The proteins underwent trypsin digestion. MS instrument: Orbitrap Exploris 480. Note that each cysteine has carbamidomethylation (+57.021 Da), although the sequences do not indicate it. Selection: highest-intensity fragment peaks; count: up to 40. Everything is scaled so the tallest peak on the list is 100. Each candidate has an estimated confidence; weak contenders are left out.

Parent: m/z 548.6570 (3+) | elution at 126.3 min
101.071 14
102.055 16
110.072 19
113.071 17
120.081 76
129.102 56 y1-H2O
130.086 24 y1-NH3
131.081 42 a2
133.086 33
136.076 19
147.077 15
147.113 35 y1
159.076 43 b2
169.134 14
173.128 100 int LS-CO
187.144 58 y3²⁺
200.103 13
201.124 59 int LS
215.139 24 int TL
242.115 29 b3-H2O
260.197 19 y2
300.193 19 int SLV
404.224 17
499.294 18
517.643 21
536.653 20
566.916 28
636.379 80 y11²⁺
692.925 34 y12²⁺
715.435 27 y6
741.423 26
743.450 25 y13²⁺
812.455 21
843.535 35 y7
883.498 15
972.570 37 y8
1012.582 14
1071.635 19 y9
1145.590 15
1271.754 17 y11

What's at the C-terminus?
Lysine, K.

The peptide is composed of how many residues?
A total of 15 residues.

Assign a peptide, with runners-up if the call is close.
GTTLSLVQ[+0.9840]KDINLLK
Chance of being right: 0.99

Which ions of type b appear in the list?
b2.

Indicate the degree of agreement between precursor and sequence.
Taking 548.6575 as the calculated m/z, the error equals -0.8 ppm.

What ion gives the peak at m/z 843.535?
m/z 843.535 corresponds to y7, i.e. the last 7 residues (KDINLLK), charge 1+.

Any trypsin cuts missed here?
Total missed: 1 (after K9).